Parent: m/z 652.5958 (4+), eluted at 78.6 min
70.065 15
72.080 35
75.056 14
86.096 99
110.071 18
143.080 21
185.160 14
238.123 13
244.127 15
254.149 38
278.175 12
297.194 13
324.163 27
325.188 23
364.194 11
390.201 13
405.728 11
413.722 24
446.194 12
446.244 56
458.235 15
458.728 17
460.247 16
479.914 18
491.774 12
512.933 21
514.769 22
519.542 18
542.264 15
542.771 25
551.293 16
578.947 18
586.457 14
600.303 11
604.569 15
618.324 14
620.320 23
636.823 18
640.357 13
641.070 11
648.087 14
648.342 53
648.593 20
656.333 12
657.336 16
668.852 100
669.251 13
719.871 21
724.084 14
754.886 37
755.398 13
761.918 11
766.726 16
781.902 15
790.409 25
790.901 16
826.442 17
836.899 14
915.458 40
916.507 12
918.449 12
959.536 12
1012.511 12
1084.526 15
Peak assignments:
y3+ 390.201
y5+ 640.357
y6++ 364.194
y7+ 826.442
y7++ 413.722
y9+ 1012.511
y12++ 620.320
y13++ 668.852
y13+++ 446.244
y14+++ 479.914
y15++ 754.886
y16++ 790.409
b3+ 324.163
b8+ 915.458
b8++ 458.235
b9++ 514.769
y16-NH3++ 781.902
precursor-H2O++++ 648.087
precursor-NH3++++ 648.342
int AA 143.080
int AAT 244.127
int PGV 254.149
immonium P 70.065
immonium V 72.080
immonium L/I 86.096
immonium H 110.071
precursor-NH3++++ M+1 648.593
Sequence: VSHLSLYDIAATPGVAADVSHINTR, probability 0.90
Chemical formula: C114H183N33O37
Precursor mass error: +3.4 ppm
Share of listed intensity explained: 59%
Backbone bonds with an ion: 12 of 24
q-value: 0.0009
Protein: Malate dehydrogenase (L484_018688, W9S9W9)
Position in protein: 62-86
Specificity: one end was not made by the enzyme

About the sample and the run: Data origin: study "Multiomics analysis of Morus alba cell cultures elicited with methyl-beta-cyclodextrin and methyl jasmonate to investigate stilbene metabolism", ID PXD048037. Sample source (organism): Morus alba. Experimental condition: material: suspension culture cells; extract: total protein, phenol extraction, tryptic digest. The peptides come from proteins digested with trypsin. Instrument = 6550 iFunnel Q-TOF LC/MS; fragmentation = CID.